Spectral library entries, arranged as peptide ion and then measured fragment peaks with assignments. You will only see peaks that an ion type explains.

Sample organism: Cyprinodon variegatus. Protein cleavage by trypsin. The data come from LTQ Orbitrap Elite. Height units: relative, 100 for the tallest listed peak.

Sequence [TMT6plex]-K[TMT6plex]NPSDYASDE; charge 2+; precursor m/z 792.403
136.076   2 (imm(Y))
148.061   3 (y1)
230.170   11 (intact tag)
245.078   1 (y2-H2O)
263.087   3 (y2)
300.119   2 (PSD internal)
350.120   1 (y3)
559.434   1 (a1)
587.428   3 (b1)
617.845   2 (b7 2+)
661.360   1 (b8 2+)
701.473   5 (b2)
982.571   6 (b5-H2O)
1000.584   100 (b5)
1135.646   7 (a6)
1163.646   7 (b6)
Reliability: 0.99

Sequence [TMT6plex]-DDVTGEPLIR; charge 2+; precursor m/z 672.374
102.055   19 (imm(E))
175.119   90 (y1)
230.170   100 (intact tag)
271.177   26 (y2-NH3)
288.204   10 (y2)
324.228   14 (PLI internal)
345.197   23 (b1)
460.224   86 (b2)
481.313   25 (y4-NH3)
498.339   67 (y4)
531.298   9 (a3)
559.291   27 (b3)
660.337   16 (b4)
717.360   59 (b5)
818.409   37 (a6)
846.403   100 (b6)
884.514   27 (y8)
943.457   10 (b7)
999.544   23 (y9)
1343.730   84 (parent)
Reliability: 0.99

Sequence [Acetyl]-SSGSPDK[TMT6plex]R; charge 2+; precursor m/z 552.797
102.055   3 (a1)
112.087   4 (imm(R-NH3))
175.119   30 (y1)
199.072   19 (b2-H2O)
214.082   2 (SGS-H2O internal)
217.082   2 (b2)
230.170   26 (intact tag)
232.093   5 (SGS internal)
256.093   26 (b3-H2O)
274.104   13 (b3)
300.119   1 (SPD internal)
333.141   3 (a4)
343.125   4 (b4-H2O)
361.136   4 (b4)
416.249   2 (y5 2+)
515.351   11 (y2-NH3)
532.377   100 (y2)
570.344   6 (PDK[TMT6plex] internal)
630.377   18 (y3-NH3)
647.401   2 (y3)
727.430   48 (y4-NH3)
744.457   15 (y4)
814.463   7 (y5-NH3)
831.490   2 (y5)
871.483   5 (y6-NH3)
888.509   4 (y6)
958.516   1 (y7-NH3)
975.536   7 (y7)
1104.585   79 (parent)
Reliability: 0.99